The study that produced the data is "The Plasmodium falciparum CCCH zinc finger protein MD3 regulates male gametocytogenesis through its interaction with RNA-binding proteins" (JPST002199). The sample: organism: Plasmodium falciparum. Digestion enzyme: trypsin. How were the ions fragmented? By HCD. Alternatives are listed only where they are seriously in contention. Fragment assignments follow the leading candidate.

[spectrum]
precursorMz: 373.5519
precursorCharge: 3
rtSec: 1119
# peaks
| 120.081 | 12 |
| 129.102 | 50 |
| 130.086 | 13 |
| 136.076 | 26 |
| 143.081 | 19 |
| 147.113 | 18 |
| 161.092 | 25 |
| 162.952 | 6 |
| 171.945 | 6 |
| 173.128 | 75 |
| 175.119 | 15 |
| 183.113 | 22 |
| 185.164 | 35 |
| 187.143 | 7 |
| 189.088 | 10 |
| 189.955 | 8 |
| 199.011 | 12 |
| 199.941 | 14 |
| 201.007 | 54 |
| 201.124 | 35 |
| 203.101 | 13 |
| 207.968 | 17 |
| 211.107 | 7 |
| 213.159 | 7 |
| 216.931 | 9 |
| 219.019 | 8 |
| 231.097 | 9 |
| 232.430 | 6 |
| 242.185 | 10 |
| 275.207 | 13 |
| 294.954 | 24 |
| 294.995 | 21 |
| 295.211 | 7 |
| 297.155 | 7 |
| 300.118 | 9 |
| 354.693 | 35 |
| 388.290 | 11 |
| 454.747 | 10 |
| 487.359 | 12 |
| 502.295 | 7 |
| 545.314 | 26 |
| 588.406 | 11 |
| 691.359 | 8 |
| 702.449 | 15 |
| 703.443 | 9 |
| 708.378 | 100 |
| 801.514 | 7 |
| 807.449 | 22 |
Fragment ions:
- 129.102: y1-H2O
- 130.086: y1-NH3
- 147.113: y1
- 161.092: a2
- 189.088: b2
- 275.207: y2
- 300.118: b3-H2O
- 388.290: y3
- 487.359: y4
- 588.406: y5
- 702.449: y6
- 801.514: y7
Matches:
1. STEVNTVLKK | 99%
Precursor error: -0.4 ppm | Matched intensity: 21% | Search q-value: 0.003